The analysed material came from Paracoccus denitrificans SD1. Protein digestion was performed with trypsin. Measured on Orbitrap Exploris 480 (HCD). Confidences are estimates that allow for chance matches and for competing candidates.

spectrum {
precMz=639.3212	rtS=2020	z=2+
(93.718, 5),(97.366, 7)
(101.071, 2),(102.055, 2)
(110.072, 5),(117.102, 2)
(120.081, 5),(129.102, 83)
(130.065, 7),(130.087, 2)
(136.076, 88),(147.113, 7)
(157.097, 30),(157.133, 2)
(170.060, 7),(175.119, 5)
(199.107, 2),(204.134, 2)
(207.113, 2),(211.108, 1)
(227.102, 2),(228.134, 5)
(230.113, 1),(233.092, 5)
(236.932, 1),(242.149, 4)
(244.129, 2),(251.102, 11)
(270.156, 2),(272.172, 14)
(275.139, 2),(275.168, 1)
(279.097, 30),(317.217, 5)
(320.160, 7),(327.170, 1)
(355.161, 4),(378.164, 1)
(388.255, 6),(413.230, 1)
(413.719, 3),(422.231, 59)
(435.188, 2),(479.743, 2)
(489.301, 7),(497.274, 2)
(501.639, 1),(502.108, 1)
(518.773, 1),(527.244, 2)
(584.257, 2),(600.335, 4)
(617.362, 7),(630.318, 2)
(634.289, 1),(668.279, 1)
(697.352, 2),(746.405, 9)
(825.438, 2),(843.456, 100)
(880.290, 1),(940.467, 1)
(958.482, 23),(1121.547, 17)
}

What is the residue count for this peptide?
Residues: 12.

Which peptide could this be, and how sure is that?
GVYDPEQTAGLK
Est. probability: 99%

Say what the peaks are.
101.07 (Q immonium); 102.06 (E immonium); 129.10 (a2); 130.09 (y1-NH3); 136.08 (Y immonium); 147.11 (y1); 157.10 (b2); 199.11 (internal PE-CO); 227.10 (internal PE); 230.11 (internal QT); 242.15 (internal AGL); 251.10 (internal YD-CO); 279.10 (internal YD); 317.22 (y3); 320.16 (b3); 355.16 (internal PEQ); 378.16 (internal VYD); 388.26 (y4); 413.23 (y8-H2O^2); 413.72 (y8-NH3^2); 422.23 (y8^2); 435.19 (b4); 479.74 (y9^2); 489.30 (y5); 527.24 (internal PEQTA); 600.34 (y6-NH3); 617.36 (y6); 630.32 (precursor-H2O^2); 746.41 (y7); 825.44 (y8-H2O); 843.46 (y8); 940.47 (y9-H2O); 958.48 (y9); 1121.55 (y10)

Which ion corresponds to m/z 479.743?
You are looking at y9^2 at m/z 479.743, which corresponds to the last 9 residues (DPEQTAGLK), charge 2+.

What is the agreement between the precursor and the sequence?
The theoretical value, m/z 639.3222, yields a relative error of -1.6 ppm.